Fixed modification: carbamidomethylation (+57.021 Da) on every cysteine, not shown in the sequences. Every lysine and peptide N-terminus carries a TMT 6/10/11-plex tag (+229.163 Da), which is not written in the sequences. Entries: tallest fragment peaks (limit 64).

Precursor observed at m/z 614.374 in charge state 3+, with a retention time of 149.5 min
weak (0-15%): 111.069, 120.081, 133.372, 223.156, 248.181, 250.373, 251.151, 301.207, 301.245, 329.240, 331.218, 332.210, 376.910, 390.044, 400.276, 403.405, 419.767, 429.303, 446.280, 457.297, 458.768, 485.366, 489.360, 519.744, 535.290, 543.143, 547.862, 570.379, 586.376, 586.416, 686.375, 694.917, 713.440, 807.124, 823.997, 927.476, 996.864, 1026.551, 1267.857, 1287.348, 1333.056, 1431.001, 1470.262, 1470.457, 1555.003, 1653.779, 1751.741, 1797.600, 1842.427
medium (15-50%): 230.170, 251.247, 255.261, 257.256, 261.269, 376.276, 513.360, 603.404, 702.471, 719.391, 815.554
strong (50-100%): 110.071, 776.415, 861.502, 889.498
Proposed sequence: VQFDGIHLVNIK
Estimated confidence: 99%
Modified residues: only the fixed ones; Chemical formula: C80[13C]8H143N19[15N]2O21; Matched intensity: 64%; Bond coverage: 10 of 11; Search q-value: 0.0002; From protein: Uncharacterized protein (MGAL_10B053150, A0A8B6BKC2); Protein positions: 2133-2144; Measured neutral mass: 1840.100 Da
Interpreted peaks: 110.071 imm H; 776.415 b5; 889.498 b6; 861.502 a6; 603.404 y3; 702.471 y4; 230.170 tag ion; 719.391 b4; 376.276 y1; 815.554 y5; 489.360 y2; 457.297 b2; 120.081 imm F; 329.240 b1; 251.151 internal IH; 223.156 internal IH-CO; 1026.551 b7; 301.245 a1; 429.303 a2; 586.376 y3-NH3

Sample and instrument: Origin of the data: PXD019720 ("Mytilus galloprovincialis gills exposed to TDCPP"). This one is from Mytilus galloprovincialis. Sample details: run type: fraction series; material: gills; mixed conditions: control, solvent control (acetone) and TDCPP 10 µg/L at 7 and 28 days; extract: high pH reversed-phase peptide fraction; fraction: fraction 7. Proteolytic enzyme: trypsin. The mass spectrometer used for acquisition was LTQ Orbitrap Elite.